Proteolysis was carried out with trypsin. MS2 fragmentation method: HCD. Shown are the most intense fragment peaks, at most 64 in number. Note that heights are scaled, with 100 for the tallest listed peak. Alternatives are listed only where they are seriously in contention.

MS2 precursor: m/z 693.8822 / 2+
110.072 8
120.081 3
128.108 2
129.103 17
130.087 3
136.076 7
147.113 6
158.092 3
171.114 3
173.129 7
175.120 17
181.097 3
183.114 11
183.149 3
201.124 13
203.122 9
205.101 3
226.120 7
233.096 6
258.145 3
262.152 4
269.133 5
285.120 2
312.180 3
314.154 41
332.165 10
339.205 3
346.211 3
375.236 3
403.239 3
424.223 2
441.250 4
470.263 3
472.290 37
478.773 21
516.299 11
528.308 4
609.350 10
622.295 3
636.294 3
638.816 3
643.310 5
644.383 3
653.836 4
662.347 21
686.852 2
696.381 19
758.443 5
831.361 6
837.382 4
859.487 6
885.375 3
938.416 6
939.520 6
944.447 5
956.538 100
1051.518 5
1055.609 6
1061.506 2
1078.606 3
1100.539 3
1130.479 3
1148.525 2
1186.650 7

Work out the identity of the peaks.
956.538 (y(8)), 314.154 (b(3)-H2O), 478.773 (y(8)++), 175.120 (y(1)), 201.124 (b(2)), 183.114 (b(2)-H2O), 516.299 (y(4)), 332.165 (b(3)), 173.129 (a(2)), 1186.650 (y(10)), 1055.609 (y(9)), 939.520 (y(8)-NH3), 233.096 (internal TM), 859.487 (y(7)), 758.443 (y(6)), 441.250 (internal PTNK), 528.308 (y(9)++), 158.092 (y(1)-NH3), 470.263 (y(8)-NH3++), 205.101 (internal TM-CO)

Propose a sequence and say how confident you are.
VTMVPTNKPMIR [firm]

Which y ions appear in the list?
y1, y4, y6, y7, y8, y9 and y10.

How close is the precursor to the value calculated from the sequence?
The mass error is -1.8 ppm, as the calculated m/z is 693.8834.

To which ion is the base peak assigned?
m/z 956.538 is identified as y(8), representing the last 8 residues (PTNKPMIR), charge 1+.

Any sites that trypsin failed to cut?
The peptide contains none.